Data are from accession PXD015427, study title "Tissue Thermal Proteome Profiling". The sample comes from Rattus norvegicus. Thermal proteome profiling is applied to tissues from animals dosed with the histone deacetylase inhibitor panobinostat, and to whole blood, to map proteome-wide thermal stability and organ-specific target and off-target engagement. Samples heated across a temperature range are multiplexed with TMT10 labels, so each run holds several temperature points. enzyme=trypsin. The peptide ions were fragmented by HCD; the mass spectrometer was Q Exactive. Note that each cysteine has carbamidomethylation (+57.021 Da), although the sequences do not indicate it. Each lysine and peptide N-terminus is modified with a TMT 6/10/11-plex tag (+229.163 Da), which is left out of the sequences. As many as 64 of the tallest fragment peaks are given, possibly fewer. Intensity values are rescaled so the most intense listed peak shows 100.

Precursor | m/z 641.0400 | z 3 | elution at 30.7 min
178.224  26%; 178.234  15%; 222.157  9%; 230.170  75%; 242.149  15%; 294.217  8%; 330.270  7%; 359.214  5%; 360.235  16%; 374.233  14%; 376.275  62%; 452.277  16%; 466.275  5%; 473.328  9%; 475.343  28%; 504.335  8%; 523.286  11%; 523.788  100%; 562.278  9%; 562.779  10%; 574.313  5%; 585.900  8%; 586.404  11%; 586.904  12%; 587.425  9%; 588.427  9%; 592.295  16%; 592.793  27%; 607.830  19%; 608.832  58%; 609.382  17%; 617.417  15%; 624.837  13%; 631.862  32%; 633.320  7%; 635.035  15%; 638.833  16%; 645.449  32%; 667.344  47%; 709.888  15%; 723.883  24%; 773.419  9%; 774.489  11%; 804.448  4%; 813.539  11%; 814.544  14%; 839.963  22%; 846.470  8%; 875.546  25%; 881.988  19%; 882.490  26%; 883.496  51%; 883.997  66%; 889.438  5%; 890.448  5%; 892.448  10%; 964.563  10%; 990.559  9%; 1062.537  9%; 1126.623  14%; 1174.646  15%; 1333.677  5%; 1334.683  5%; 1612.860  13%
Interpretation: KCPSDTEGLVK (99%)
Theoretical neutral mass: 1920.0959 Da | Intensity explained: 43% | Backbone bonds with an ion: 9 of 10 | From protein: Myelin protein zero-like protein 1 (Mpzl1, Q6AYT8) | Location: 218-228 | Organism: Rattus norvegicus | Measured neutral mass: 1920.098 Da | Residues whose order the peaks leave open: P3-S4
Peak labels:
376.275 → y1
475.343 → y2
588.427 → y3
645.449 → y4
774.489 → y5
875.546 → y6
990.559 → y7
1174.646 → y9
1334.683 → y10
587.425 → b1
294.217 → b1(2+)
374.233 → b2(2+)
466.275 → b4(2+)
523.788 → b5(2+)
574.313 → b6(2+)
638.833 → b7(2+)
1333.677 → b8
667.344 → b8(2+)
723.883 → b9(2+)
773.419 → b10(2+)
635.035 → precursor-H2O(3+)
230.170 → intact tag